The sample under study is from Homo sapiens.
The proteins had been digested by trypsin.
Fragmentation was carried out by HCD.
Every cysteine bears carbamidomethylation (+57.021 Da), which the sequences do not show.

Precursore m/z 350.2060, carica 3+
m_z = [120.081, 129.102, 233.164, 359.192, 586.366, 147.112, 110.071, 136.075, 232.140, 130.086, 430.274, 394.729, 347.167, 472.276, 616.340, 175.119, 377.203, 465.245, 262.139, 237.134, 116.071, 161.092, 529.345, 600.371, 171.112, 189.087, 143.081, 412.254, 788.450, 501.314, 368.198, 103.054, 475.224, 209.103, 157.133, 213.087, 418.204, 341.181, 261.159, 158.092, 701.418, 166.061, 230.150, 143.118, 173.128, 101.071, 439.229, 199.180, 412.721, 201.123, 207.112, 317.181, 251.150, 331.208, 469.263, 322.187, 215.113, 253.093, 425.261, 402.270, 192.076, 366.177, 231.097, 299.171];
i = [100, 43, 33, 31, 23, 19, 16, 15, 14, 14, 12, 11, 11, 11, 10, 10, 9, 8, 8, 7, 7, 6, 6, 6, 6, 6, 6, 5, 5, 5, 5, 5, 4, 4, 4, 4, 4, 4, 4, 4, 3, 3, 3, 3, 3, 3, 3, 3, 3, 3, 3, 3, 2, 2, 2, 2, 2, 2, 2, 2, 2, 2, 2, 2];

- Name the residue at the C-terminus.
  K, that is, lysine.

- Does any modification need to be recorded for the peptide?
  Nope.

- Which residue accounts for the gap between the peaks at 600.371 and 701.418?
  gap=101.047; residue=threonine (T); residue mass=101.048

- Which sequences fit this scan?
  FISTKLPDK
Est. probability: 0.99

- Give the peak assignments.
  147.112: y1 +K
262.139: y2 +D
359.192: y3 +P
472.276: y4 +L
600.371: y5 +K
701.418: y6 +T
788.450: y7 +S
394.729: y7^2
261.159: b2 +FI
129.102: y1-H2O
130.086: y1-NH3
341.181: y3-H2O
233.164: a2
161.092: ST-CO internal
173.128: IS-CO internal
189.087: ST internal
201.123: IS internal
213.087: PD internal
230.150: TK internal
299.171: STK-H2O internal
317.181: STK internal
120.081: imm(F)

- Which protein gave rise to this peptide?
  A-kinase anchor protein 8 (AKAP8, O43823), residues 420 to 428.

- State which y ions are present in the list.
  y1, y2, y3, y4, y5, y6 and y7.